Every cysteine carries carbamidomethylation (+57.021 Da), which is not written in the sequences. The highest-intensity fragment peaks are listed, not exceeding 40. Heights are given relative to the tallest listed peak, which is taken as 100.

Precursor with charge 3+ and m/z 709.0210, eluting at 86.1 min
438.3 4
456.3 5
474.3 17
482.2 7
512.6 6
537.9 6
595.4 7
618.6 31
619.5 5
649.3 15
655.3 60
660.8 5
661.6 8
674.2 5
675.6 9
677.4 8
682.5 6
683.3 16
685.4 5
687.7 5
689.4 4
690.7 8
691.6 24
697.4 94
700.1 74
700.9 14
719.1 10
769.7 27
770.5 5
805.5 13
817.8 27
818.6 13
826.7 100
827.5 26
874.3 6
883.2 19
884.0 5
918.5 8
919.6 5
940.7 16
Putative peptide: GSTDINTSNPN(+0.98)GLNALHLASK, about even, 55%; else GSTDINTSNPNGLN(+0.98)ALHLASK, less likely, 15%; else something unlisted, less likely, 30%
Precursor neutral mass: 2124.041 Da
Assigned peaks (top candidate):
  618.6 y12(2+)
  675.6 y13(2+)
  719.1 y14(2+)
  769.7 y15(2+)
  826.7 y16(2+)
  883.2 y17(2+)
  940.7 y18(2+)
  474.3 b5
  689.4 b7
  456.3 b5-H2O

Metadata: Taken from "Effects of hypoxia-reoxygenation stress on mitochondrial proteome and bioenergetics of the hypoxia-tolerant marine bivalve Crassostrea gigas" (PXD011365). Organism of origin: Magallana gigas. Sample details: material: gill mitochondria; extract: phosphoprotein-enriched mitochondrial proteins. Peptides were produced with trypsin as the protease. Peptide fragmentation: CID. Fragment m/z values are accurate only to about 0.5.